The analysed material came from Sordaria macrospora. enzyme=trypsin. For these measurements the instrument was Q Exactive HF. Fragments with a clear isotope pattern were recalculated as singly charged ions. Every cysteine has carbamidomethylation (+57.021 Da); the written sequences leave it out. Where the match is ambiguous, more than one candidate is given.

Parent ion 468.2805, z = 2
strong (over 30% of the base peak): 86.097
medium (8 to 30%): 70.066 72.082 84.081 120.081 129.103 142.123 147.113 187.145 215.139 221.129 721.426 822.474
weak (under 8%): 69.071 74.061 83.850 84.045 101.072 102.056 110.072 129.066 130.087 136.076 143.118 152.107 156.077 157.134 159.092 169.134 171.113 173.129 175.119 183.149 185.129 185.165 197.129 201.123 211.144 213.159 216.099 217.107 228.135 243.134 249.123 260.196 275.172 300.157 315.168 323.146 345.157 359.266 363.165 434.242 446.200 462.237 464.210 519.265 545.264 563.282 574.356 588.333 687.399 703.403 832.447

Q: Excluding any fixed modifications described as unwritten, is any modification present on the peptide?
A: No, none.

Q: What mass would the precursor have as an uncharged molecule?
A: 934.546 Da, i.e. (m/z − 1.00728) × 2.

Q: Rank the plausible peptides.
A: {"ITFSQVLK": "99%"}

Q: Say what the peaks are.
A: 86.097 Imm-L/I; 187.145 a2; 721.426 y6; 120.081 Imm-F; 129.103 y1-H2O; 215.139 b2; 822.474 y7; 72.082 Imm-V; 221.129 int TF-CO; 147.113 y1; 84.081 Imm-K-NH3; 574.356 y5; 101.072 Imm-Q; 197.129 b2-H2O; 249.123 int TF; 315.168 int SQV; 74.061 Imm-T; 260.196 y2; 363.165 int FSQ; 84.045 Imm-Q-NH3; 130.087 y1-NH3; 462.237 int FSQV; 359.266 y3; 216.099 int SQ; 185.165 int VL-CO; 345.157 int FSQ-H2O; 213.159 int VL; 228.135 int QV

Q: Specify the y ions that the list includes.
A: y1, y2, y3, y5, y6 and y7.

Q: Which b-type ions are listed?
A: b2.

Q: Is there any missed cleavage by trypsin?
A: No site was missed.

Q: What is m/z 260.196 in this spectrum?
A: The signal at m/z 260.196 is annotated y2: the last 2 residues (LK), charge 1+.